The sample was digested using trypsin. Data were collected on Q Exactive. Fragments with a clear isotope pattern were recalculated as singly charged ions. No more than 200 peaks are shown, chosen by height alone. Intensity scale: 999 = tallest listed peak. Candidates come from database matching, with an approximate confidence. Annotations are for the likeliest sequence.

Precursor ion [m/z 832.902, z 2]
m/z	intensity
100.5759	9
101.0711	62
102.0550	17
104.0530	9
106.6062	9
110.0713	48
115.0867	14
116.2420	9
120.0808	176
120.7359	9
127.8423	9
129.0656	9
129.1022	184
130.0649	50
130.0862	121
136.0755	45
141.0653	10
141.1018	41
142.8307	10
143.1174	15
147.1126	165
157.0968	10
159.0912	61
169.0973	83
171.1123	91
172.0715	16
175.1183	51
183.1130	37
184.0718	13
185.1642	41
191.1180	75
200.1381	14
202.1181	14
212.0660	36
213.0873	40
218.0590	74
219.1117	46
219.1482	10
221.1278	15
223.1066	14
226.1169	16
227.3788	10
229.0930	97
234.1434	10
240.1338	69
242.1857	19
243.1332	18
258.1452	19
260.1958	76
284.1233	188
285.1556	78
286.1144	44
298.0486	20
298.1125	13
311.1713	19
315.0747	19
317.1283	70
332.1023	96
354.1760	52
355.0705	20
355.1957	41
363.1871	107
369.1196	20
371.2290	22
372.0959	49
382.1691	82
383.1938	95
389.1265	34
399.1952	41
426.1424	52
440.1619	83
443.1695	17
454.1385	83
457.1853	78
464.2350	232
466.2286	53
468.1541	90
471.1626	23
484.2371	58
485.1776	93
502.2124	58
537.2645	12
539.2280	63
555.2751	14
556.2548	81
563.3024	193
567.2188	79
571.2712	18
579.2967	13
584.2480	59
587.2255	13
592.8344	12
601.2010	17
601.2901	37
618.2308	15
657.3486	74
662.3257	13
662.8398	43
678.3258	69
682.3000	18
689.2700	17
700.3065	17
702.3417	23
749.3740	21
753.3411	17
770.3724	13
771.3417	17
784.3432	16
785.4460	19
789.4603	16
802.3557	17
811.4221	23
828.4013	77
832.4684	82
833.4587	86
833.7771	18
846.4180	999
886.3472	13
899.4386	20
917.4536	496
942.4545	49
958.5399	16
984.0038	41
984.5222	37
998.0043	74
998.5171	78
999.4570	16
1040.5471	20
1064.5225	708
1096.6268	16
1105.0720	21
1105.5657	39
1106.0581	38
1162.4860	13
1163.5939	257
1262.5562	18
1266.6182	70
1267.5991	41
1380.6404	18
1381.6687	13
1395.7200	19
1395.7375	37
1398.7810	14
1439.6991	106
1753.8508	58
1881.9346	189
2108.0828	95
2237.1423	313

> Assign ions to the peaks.
147.1126  y1 +K
363.1871  y3 +SE
464.2350  y4 +T
563.3024  y5 +V
678.3258  y6 +D
749.3740  y7 +A
846.4180  y8 +P
917.4536  y9 +A
1064.5225  y10 +F
1163.5939  y11 +V
1380.6404  y13 +NC
171.1123  b2 +LG
285.1556  b3 +N
399.1952  b4 +N
502.2124  b5 +C
129.1022  y1-H2O
130.0862  y1-NH3
258.1452  y2-H2O
828.4013  y8-H2O
899.4386  y9-H2O
382.1691  b4-NH3
485.1776  b5-NH3
584.2480  b6-NH3
802.3557  b8-NH3
143.1174  a2
141.1018  internal AP-CO
169.0973  internal AP
172.0715  internal GN
191.1180  internal FA-CO
218.0590  internal NC
219.1117  internal FA
229.0930  internal NN
240.1338  internal APA
284.1233  internal PAD
286.1144  internal GNN
317.1283  internal NCV
332.1023  internal NNC
383.1938  internal PADV
484.2371  internal PADVT
571.2712  internal PADVTS
102.0550  imm. E
120.0808  imm. F

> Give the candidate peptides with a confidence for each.
LGNNCVFAPADVTSEK
Conf.: 99%

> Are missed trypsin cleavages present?
Missed cleavages: none.

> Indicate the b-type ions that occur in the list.
b2, b3, b4 and b5.

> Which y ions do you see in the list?
y1, y3, y4, y5, y6, y7, y8, y9, y10, y11 and y13.